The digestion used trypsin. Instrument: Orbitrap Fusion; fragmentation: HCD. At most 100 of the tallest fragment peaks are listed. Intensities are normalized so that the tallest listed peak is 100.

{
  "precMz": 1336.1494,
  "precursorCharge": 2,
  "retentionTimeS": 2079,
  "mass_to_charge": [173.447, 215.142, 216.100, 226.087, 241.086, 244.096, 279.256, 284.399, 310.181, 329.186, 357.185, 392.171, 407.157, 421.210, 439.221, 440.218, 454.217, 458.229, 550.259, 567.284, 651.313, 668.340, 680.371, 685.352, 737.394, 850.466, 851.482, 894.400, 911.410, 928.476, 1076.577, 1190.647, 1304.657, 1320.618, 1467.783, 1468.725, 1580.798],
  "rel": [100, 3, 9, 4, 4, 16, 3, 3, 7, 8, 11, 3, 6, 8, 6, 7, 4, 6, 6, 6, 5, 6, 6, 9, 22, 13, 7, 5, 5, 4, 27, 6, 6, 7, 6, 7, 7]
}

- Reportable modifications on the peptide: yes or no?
  The answer is no.

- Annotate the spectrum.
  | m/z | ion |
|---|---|
| 310.181 | y2 +YK |
| 439.221 | y3 +E |
| 567.284 | y4 +Q |
| 680.371 | y5 +L |
| 737.394 | y6 +G |
| 850.466 | y7 +L |
| 1076.577 | y9 +PE |
| 1304.657 | y11 +NN |
| 1580.798 | y13 +LY |
| 244.096 | b2 +NE |
| 357.185 | b3 +L |
| 458.229 | b4 +T |
| 685.352 | b6 +NL |
| 421.210 | y3-H2O |
| 550.259 | y4-NH3 |
| 226.087 | b2-H2O |
| 440.218 | b4-H2O |
| 668.340 | b6-NH3 |
| 911.410 | b8-NH3 |
| 216.100 | a2 |
| 329.186 | a3 |
| 215.142 | int. LT |
| 407.157 | int. NEY |

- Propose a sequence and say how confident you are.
  NELTNLNEYLYNNPELGLQEYK, probability 99%

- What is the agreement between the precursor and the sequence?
  Taking 1336.1479 as the calculated m/z, the error equals +1.1 ppm.

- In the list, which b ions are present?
  b2, b3, b4 and b6.